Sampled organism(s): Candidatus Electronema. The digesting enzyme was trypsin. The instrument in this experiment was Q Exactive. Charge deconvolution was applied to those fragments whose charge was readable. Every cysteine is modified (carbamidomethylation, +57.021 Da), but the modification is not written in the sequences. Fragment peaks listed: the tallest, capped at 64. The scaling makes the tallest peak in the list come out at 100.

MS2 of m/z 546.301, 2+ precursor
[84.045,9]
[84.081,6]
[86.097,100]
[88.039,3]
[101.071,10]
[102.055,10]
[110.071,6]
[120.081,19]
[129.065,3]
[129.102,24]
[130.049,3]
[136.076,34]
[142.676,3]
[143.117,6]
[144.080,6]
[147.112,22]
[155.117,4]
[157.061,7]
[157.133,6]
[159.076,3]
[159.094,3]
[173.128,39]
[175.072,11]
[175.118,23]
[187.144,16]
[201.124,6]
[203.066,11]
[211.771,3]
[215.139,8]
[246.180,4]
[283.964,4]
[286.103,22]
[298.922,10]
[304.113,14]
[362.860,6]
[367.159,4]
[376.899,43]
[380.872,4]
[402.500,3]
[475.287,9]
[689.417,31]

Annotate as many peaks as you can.
y1: 147.112
y2: 246.180
y4: 475.287
y6: 689.417
b2: 203.066
b3: 304.113
y1-H2O: 129.102
b3-H2O: 286.103
a2: 175.072
int(TV-CO): 173.128
int(TI-CO): 187.144
int(TV): 201.124
int(TI): 215.139
imm Q-NH3: 84.045
imm K-NH3: 84.081
imm L/I: 86.097
imm D: 88.039
imm Q: 101.071

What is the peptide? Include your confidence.
* SDTVTITQVK [0.99]

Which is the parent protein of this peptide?
50S ribosomal protein L30 (CDV28_102167, A0A521G4T7), residues 2 to 11.

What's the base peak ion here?
The signal at m/z 86.097 corresponds to imm L/I, namely the immonium ion of leucine or isoleucine.